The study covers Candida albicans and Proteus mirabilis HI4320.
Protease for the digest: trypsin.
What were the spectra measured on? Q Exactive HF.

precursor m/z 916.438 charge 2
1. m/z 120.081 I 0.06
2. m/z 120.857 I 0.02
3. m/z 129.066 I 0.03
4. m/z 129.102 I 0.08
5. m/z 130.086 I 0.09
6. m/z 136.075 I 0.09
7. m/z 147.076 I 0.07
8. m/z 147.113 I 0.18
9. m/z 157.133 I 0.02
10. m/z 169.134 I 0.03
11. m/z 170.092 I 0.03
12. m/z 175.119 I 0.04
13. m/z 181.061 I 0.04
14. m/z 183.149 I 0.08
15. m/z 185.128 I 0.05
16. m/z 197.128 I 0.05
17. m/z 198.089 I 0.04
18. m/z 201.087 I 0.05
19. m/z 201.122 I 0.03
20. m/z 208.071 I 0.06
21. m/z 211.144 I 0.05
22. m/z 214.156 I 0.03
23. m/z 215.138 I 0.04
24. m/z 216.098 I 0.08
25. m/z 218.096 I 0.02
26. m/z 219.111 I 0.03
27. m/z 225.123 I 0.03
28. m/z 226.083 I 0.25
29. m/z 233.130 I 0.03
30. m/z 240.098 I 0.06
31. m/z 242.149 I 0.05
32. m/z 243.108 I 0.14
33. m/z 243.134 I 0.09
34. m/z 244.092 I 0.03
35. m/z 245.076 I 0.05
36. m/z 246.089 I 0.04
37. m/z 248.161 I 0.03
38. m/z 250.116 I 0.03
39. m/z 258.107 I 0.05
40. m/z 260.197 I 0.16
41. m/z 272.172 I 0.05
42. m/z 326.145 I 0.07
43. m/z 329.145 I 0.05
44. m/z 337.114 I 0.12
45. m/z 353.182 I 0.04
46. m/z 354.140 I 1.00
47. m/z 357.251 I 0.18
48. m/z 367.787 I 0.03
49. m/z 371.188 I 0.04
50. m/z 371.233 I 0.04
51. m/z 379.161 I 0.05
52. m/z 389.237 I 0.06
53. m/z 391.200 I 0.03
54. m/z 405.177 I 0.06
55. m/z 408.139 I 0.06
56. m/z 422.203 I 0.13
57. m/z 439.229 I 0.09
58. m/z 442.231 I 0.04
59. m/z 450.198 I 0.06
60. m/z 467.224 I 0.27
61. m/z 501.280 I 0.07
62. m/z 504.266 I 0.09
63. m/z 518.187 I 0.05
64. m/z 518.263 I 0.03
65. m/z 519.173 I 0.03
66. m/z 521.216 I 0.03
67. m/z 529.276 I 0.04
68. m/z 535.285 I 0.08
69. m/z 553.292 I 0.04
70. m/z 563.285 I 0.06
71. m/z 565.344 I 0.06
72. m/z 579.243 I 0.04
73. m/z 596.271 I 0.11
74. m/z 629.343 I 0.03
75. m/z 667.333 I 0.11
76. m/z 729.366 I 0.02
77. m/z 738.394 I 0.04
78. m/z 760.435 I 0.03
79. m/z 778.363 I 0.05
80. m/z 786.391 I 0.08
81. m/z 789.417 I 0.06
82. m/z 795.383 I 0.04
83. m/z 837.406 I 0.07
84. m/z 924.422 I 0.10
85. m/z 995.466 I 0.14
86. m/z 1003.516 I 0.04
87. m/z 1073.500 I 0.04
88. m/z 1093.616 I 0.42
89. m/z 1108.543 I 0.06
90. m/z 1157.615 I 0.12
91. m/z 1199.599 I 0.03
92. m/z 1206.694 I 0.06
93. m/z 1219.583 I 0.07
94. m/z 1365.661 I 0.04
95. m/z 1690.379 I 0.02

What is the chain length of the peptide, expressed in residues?
The peptide has 15 residues.

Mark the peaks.
129.102 [y1-H2O]; 130.086 [y1-NH3]; 136.075 [Y immonium]; 147.113 [y1]; 157.133 [int LA-CO]; 185.128 [int LA]; 198.089 [a2]; 201.087 [int AE]; 208.071 [b2-H2O]; 214.156 [int QL-CO]; 215.138 [int LE-CO]; 225.123 [int LE-H2O]; 226.083 [b2]; 240.098 [int EQ-H2O]; 242.149 [int QL]; 243.108 [int NQ]; 243.134 [int LE]; 245.076 [int DE]; 258.107 [int EQ]; 260.197 [y2]; 326.145 [a3]; 329.145 [int AEQ]; 337.114 [b3-NH3]; 354.140 [b3]; 371.233 [y3-H2O]; 389.237 [y3]; 408.139 [int YDE]; 439.229 [a4]; 442.231 [int EQLA]; 450.198 [b4-NH3]; 467.224 [b4]; 504.266 [y4]; 579.243 [b5-NH3]; 596.271 [b5]; 667.333 [y5]; 778.363 [y6-NH3]; 795.383 [y6]; 837.406 [b7]; 924.422 [y7]; 995.466 [y8]; 1108.543 [y9]; 1219.583 [y10-NH3]; 1365.661 [y11]

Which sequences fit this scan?
[Gln->pyro-Glu]-QNQLEQLAEQYDELK, probability 0.99

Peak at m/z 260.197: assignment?
The peak at m/z 260.197 is the ion y2, which here means the last 2 residues (LK), charge 1+.

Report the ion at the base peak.
m/z 354.140 is assigned as b3, that is, the first 3 residues (QNQ), charge 1+.

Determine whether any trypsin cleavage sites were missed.
Zero.

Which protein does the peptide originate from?
DNA-directed RNA polymerase subunit beta (rpoB, B4EYU9, Proteus mirabilis), residues 1008 to 1022.